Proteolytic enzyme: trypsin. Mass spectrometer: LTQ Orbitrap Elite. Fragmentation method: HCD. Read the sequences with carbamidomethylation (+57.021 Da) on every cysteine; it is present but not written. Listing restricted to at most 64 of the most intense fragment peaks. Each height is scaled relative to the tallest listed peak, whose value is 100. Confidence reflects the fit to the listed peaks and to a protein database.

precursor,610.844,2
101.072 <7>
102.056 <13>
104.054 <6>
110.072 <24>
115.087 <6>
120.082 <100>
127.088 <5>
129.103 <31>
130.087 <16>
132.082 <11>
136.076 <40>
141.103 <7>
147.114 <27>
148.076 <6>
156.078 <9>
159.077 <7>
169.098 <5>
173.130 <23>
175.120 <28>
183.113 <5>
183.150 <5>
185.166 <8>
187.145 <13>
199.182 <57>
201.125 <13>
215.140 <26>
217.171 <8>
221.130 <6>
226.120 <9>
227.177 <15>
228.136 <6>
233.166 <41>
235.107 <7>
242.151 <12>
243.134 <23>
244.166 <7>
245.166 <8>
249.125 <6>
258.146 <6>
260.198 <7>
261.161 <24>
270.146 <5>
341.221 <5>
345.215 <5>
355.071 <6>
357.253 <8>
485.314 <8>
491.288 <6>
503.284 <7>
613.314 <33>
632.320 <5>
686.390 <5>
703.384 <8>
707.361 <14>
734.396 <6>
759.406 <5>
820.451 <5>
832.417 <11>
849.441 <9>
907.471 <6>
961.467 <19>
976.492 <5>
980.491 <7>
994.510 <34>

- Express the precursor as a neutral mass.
  By the relation M = (m/z − 1.00728) × 2, M is 1219.673 Da.

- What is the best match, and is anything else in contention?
  LISSLSEGSSLK
Confidence: 0.99

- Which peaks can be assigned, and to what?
  102.056: imm E, 129.103: y1-H2O, 130.087: y1-NH3, 147.114: y1, 199.182: a2, 227.177: b2, 260.198: y2, 491.288: y5, 707.361: y7, 820.451: y8, 907.471: y9, 976.492: y10-H2O, 994.510: y10

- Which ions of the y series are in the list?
  y1, y2, y5, y7, y8, y9 and y10.